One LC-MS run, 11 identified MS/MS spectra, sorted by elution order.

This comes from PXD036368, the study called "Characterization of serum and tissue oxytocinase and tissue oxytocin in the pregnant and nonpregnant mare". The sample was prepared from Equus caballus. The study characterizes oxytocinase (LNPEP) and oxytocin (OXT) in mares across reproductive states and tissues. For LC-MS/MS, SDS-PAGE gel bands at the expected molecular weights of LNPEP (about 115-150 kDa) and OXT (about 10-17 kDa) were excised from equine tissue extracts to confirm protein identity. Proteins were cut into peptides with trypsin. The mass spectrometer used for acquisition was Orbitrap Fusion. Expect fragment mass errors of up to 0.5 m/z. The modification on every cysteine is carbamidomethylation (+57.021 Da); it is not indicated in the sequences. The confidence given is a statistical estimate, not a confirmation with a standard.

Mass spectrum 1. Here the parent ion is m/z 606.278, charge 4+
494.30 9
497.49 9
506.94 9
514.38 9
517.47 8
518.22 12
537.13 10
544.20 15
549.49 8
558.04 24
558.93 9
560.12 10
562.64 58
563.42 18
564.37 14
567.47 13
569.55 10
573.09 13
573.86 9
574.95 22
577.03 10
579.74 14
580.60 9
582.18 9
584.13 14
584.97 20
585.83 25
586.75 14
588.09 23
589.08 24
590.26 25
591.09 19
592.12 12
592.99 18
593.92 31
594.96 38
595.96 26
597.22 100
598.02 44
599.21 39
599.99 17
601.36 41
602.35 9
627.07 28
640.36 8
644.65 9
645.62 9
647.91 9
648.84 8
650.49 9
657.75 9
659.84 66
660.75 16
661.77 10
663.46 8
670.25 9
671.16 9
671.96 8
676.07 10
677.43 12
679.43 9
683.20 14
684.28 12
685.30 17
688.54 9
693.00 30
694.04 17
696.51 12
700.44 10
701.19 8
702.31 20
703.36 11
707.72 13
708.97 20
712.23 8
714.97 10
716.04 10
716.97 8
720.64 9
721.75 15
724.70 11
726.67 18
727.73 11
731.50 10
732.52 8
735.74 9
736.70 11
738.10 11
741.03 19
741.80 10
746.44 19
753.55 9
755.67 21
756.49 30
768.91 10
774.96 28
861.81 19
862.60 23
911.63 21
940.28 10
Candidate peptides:
#1 HGHQGSSSFSGPQGEAGNVGPQGSR	near certain
Peak assignments: 544.20 [y5], 601.36 [y6], 602.35 [y6 isotope], 700.44 [y7]

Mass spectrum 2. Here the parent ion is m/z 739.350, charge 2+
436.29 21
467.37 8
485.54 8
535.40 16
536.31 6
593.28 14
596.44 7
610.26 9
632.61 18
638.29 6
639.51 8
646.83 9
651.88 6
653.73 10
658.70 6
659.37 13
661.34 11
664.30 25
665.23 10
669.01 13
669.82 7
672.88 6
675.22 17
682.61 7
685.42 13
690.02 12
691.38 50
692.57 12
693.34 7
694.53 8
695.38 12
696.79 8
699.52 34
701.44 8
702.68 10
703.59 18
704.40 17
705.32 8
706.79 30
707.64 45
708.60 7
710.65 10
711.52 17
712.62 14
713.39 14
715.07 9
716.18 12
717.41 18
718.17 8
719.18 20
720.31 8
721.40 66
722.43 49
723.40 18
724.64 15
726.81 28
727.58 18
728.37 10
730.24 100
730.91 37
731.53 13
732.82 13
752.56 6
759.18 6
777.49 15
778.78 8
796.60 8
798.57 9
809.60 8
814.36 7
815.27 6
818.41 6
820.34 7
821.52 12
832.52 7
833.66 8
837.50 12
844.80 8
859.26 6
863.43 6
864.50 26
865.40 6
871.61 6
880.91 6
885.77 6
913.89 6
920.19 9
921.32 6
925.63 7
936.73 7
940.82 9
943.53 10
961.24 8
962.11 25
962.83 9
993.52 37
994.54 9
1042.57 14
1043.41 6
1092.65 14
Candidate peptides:
#1 GPSGSVESLEVTCR	near certain
Peak assignments: 436.29 [y3], 467.37 [b6-H2O], 535.40 [y4], 536.31 [y4 isotope], 664.30 [y5], 665.23 [y5 isotope], 701.44 [b8], 730.24 [prec-H2O 2+], 777.49 [y6], 814.36 [b9], 864.50 [y7], 865.40 [y7 isotope], 943.53 [b10], 993.52 [y8], 994.54 [y8 isotope], 1042.57 [b11], 1043.41 [b11 isotope], 1092.65 [y9]

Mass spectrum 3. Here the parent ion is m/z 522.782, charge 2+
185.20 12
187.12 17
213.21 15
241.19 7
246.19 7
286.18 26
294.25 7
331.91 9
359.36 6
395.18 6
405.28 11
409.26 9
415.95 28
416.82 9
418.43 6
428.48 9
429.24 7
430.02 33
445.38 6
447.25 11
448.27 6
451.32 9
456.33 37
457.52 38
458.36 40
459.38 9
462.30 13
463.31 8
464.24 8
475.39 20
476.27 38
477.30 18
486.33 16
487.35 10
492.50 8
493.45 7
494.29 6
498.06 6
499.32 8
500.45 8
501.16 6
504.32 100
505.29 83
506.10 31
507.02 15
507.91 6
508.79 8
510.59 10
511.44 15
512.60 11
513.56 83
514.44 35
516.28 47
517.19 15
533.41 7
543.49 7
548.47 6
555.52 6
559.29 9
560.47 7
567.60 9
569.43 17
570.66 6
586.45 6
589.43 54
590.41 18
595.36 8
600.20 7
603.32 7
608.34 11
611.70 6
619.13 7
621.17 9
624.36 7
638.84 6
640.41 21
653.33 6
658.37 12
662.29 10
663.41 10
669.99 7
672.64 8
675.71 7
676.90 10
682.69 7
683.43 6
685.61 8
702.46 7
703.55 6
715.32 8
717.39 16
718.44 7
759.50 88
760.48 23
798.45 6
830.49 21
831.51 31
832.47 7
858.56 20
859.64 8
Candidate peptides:
#1 DAVGILAEEK	near certain
Peak assignments: 187.12 [b2], 286.18 [b3], 405.28 [y3], 430.02 [y8 2+], 456.33 [b5], 476.27 [y4], 513.56 [prec-H2O 2+], 569.43 [b6], 589.43 [y5], 590.41 [y5 isotope], 640.41 [b7], 702.46 [y6], 759.50 [y7], 760.48 [y7 isotope], 858.56 [y8], 859.64 [y8 isotope]

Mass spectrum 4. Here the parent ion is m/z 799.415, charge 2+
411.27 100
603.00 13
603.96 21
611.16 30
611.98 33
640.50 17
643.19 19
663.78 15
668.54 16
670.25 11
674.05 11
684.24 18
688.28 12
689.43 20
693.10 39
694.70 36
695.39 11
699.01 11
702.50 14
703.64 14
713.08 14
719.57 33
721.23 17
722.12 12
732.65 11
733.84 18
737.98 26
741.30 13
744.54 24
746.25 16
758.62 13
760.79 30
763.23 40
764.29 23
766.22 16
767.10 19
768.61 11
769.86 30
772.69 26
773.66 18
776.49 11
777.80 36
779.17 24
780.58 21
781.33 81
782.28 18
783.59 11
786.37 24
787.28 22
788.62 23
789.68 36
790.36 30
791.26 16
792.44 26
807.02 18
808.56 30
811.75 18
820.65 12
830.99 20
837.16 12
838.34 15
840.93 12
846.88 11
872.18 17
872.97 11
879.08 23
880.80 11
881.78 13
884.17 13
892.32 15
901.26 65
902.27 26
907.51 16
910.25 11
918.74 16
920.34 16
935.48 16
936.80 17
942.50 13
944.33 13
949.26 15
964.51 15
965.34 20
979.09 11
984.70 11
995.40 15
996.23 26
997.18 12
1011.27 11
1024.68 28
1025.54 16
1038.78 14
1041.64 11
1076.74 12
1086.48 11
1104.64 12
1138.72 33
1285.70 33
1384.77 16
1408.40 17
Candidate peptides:
#1 NVVFNGETYNSLIK	very likely
Peak assignments: 693.10 [y12 2+], 719.57 [y6-H2O], 790.36 [prec-H2O 2+], 1024.68 [y9 or b9], 1138.72 [y10], 1285.70 [y11], 1384.77 [y12]

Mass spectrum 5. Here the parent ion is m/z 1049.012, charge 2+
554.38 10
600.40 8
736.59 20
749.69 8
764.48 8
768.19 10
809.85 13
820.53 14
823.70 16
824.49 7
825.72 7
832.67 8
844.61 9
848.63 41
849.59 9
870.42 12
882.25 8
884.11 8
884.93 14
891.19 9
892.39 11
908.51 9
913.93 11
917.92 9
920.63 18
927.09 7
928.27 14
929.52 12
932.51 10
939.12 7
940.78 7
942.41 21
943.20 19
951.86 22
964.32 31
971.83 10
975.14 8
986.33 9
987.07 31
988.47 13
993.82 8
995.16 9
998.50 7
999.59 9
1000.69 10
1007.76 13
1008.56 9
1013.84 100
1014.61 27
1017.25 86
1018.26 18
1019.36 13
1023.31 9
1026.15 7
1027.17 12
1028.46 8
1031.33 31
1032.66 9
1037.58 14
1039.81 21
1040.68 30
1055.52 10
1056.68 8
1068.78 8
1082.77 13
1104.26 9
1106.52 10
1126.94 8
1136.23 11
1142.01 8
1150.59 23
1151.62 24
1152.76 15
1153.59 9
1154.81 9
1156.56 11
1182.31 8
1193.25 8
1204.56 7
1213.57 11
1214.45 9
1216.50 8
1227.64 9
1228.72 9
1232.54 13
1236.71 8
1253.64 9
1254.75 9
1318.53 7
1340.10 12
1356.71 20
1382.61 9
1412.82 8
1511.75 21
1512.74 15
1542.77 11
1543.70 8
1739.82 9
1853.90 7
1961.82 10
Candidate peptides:
#1 GITWKEETLM[+15.9949]EYLENPK	very likely
Peak assignments: 600.40 [y5], 749.69 [b12 2+], 820.53 [y13 2+], 844.61 [b7], 892.39 [y7], 964.32 [y15 2+], 1039.81 [y8], 1236.71 [y10-NH3], 1253.64 [y10], 1382.61 [y11], 1511.75 [y12], 1512.74 [y12 isotope], 1739.82 [b14], 1853.90 [b15]

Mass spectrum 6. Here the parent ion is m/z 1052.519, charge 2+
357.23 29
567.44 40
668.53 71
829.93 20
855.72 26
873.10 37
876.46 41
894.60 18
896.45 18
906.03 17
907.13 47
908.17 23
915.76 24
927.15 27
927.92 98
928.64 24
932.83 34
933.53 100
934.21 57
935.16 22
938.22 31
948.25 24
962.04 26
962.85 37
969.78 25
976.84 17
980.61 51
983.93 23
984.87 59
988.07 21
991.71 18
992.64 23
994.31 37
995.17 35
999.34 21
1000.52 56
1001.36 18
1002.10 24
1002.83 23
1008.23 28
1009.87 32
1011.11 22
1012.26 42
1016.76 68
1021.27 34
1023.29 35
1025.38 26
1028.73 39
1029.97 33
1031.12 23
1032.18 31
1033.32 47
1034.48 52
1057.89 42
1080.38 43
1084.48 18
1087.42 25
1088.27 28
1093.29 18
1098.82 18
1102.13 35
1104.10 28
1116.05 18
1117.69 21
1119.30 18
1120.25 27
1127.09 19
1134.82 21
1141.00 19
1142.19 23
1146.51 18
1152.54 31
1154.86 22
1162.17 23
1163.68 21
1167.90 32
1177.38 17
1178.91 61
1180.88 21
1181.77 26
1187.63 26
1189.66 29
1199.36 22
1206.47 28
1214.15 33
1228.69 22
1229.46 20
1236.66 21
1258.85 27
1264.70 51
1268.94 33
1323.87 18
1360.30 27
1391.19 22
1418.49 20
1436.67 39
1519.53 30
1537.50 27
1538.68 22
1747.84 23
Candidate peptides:
#1 GTDECAIESIAM[+15.9949]AATPIPKL	very likely
Peak assignments: 357.23 [y3], 567.44 [y5], 668.53 [y6], 876.46 [b8], 1028.73 [y10], 1228.69 [y12], 1436.67 [b14], 1747.84 [b17]

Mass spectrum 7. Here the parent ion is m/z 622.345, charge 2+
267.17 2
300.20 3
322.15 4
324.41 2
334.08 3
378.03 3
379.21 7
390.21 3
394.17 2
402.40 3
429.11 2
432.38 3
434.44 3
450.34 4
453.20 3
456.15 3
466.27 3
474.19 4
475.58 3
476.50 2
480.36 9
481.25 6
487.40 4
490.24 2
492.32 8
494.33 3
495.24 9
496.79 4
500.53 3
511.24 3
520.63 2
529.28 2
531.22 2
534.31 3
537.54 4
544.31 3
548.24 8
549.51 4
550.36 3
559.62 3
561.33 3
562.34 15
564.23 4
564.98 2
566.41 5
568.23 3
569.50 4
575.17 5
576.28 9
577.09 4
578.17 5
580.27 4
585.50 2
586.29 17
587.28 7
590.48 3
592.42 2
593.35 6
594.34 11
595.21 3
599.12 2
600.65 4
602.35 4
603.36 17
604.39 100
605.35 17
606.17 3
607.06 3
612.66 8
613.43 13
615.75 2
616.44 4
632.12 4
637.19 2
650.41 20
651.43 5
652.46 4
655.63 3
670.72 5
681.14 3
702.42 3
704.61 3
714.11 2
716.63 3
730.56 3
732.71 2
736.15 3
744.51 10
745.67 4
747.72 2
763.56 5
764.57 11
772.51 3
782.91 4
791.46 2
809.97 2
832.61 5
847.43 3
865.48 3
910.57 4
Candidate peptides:
#1 LGYFLGLTGFR	near certain
Peak assignments: 322.15 [y2], 379.21 [y3], 480.36 [y4], 576.28 [b5-H2O or y5-NH3], 593.35 [y5], 594.34 [b5], 595.21 [b5 isotope], 613.43 [prec-H2O 2+], 650.41 [y6], 763.56 [y7], 764.57 [b7], 865.48 [b8], 910.57 [y8]

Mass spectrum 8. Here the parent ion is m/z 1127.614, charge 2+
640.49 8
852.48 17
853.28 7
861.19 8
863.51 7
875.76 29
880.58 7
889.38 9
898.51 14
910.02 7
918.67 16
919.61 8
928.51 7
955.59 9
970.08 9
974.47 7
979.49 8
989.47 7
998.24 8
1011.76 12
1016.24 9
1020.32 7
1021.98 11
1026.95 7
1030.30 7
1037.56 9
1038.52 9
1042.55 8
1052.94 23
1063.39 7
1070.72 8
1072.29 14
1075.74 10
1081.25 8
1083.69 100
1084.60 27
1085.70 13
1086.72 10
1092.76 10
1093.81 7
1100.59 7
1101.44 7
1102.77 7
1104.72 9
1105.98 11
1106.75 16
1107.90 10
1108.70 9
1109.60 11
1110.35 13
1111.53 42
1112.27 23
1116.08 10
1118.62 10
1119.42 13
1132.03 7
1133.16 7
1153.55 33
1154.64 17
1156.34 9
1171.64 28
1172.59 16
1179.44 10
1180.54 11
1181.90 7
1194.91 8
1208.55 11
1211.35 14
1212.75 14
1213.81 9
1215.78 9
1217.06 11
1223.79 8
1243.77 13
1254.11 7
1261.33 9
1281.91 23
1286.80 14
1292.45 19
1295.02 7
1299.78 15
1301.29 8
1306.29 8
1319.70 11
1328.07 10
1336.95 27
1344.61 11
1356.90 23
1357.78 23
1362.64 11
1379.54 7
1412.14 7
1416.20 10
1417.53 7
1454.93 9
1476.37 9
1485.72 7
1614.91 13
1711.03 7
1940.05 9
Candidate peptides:
#1 SQLIVVEEGSEPSELLQVLGK	very likely
Peak assignments: 880.58 [b8-H2O], 898.51 [b8], 955.59 [b9], 1020.32 [y19 2+], 1042.55 [b10], 1083.69 [y10], 1084.60 [y10 isotope], 1118.62 [prec-H2O 2+], 1153.55 [b11-H2O], 1171.64 [b11], 1172.59 [b11 isotope], 1212.75 [y11], 1213.81 [y11 isotope], 1299.78 [y12], 1356.90 [y13], 1357.78 [y13 isotope], 1485.72 [y14], 1614.91 [y15], 1711.03 [b16]

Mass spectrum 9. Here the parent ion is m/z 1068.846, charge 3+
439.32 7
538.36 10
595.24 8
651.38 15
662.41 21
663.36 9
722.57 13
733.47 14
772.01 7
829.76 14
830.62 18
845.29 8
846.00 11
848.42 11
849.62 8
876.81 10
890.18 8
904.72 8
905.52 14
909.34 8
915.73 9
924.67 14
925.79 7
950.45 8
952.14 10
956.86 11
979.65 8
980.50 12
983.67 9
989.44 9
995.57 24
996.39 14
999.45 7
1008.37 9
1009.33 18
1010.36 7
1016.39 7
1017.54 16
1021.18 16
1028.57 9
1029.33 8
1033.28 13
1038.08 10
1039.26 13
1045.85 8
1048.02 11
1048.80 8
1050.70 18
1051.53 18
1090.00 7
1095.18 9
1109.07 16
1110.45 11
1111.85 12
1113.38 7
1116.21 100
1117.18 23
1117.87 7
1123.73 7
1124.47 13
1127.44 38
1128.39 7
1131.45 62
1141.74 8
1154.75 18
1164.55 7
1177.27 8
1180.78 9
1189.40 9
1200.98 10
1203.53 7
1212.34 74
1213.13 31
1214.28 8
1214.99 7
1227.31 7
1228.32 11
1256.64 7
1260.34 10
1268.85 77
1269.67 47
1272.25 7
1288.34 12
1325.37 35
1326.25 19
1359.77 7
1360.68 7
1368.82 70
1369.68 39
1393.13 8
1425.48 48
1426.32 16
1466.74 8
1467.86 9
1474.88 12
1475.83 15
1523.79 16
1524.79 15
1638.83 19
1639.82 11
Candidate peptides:
#1 AGGAVLSILDEM[+15.9949]ENVFVWEHLQSSEGQSR	near certain
Peak assignments: 538.36 [b7-H2O], 651.38 [b8-H2O], 722.57 [y12 2+], 772.01 [y13 2+], 845.29 [y14 2+], 952.14 [y16 2+], 983.67 [y25 3+], 1016.39 [y17 2+], 1039.26 [b19 2+], 1090.00 [y18 2+], 1110.45 [y10-H2O], 1154.75 [y19 2+], 1212.34 [y20 2+], 1228.32 [b22 2+], 1268.85 [y21 2+], 1325.37 [y22 2+], 1359.77 [y23-H2O 2+], 1368.82 [y23 2+], 1425.48 [y24 2+], 1474.88 [y25 2+]

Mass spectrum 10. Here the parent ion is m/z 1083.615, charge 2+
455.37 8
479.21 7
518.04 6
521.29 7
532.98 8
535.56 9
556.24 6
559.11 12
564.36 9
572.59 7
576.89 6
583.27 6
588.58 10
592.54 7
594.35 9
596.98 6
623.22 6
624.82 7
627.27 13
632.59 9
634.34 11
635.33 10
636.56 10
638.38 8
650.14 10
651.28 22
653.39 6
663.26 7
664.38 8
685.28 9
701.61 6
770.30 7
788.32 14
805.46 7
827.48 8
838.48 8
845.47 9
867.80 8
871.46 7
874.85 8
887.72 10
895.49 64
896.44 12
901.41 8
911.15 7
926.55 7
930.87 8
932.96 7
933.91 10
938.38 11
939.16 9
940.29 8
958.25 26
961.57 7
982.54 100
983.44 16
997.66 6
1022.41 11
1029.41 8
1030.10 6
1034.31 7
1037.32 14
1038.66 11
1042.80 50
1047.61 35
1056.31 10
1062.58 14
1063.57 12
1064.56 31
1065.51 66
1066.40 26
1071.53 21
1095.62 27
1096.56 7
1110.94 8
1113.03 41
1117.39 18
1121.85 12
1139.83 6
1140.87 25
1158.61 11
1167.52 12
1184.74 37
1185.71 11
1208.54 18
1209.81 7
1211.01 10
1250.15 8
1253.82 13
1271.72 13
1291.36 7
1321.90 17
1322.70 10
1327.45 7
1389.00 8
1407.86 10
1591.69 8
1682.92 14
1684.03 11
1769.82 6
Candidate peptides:
#1 LGLISPTYLILSPEAFLYR	very likely
Peak assignments: 651.28 [y5-H2O], 664.38 [b7-H2O], 827.48 [b8-H2O], 845.47 [b8], 895.49 [y7], 896.44 [y7 isotope], 982.54 [y8], 983.44 [y8 isotope], 1071.53 [b10], 1095.62 [y9], 1096.56 [y9 isotope], 1184.74 [b11], 1185.71 [b11 isotope], 1208.54 [y10], 1253.82 [b12-H2O], 1271.72 [b12], 1321.90 [y11], 1682.92 [y14], 1684.03 [y14 isotope], 1769.82 [y15]

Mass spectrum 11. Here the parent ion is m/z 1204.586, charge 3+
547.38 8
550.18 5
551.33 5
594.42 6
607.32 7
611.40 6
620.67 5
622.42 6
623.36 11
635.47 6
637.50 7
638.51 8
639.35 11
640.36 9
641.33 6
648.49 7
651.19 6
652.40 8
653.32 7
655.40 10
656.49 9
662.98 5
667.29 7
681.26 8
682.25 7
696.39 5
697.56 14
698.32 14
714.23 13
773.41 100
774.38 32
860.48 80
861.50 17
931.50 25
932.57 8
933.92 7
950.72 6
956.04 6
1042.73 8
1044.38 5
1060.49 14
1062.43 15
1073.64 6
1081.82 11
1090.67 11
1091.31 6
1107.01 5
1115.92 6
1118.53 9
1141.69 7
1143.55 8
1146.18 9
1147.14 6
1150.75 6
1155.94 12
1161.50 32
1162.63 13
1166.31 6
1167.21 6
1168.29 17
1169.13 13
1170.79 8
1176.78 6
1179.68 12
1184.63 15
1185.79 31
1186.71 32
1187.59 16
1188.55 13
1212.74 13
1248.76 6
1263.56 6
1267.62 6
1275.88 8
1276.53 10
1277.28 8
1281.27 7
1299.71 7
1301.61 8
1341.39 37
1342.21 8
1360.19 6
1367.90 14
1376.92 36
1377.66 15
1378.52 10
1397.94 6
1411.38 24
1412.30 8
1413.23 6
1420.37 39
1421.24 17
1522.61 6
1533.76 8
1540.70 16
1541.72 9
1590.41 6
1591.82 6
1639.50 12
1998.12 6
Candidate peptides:
#1 SLSEECQEVVDTYGSSILSLLLQEASPELVCR	very likely
Peak assignments: 547.38 [y4], 773.41 [y6], 774.38 [y6 isotope], 860.48 [y7], 861.50 [y7 isotope], 931.50 [y8], 932.57 [y8 isotope], 933.92 [b17-H2O 2+], 1044.38 [b9-H2O], 1060.49 [y9], 1062.43 [b9], 1090.67 [b20-H2O 2+], 1118.53 [y20 2+], 1143.55 [b10-H2O], 1155.94 [b21 2+], 1161.50 [b10], 1162.63 [b10 isotope], 1188.55 [y10], 1212.74 [b22 2+], 1275.88 [y23 2+], 1276.53 [b11], 1301.61 [y11], 1341.39 [b24 2+], 1367.90 [b25-H2O 2+], 1376.92 [b25 2+], 1377.66 [b12], 1378.52 [b12 isotope], 1411.38 [b26-H2O 2+], 1420.37 [b26 2+], 1522.61 [b13-H2O], 1540.70 [b13], 1541.72 [b13 isotope], 1639.50 [b30 2+], 1998.12 [y18-NH3]